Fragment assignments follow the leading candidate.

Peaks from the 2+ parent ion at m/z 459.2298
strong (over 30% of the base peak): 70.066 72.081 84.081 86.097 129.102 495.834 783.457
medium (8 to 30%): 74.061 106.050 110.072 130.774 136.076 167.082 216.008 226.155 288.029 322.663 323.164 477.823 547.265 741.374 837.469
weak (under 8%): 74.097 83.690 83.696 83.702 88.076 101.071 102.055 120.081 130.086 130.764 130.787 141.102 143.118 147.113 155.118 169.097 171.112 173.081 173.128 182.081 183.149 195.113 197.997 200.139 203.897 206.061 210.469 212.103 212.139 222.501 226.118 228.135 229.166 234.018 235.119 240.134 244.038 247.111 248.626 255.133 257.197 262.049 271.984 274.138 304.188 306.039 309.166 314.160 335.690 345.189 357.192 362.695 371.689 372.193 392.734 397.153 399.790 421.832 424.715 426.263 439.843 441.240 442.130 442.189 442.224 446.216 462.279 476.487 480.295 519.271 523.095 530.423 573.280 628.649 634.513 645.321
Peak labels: {"70.066": "imm(P)", "74.061": "a1", "106.050": "y1", "274.138": "y3", "322.663": "b6^2", "345.189": "b3", "442.224": "y5", "519.271": "a5", "547.265": "b5", "573.280": "y6", "741.374": "b7"}
Interpretation: TSRMAPPAS (0.98)
Mods: none
Chemical formula: C37H64N12O13S
Calculated monoisotopic mass: 916.4437 Da
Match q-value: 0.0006
Observed mass: 916.445 Da

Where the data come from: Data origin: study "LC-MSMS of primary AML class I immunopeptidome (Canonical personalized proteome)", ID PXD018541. Sample origin: Homo sapiens. The sample: material: leukemic blasts; clinical group: acute myeloid leukemia; extract: MHC class I peptides. The peptides went into the measurement without being digested by a protease. The measurements were made on Q Exactive HF.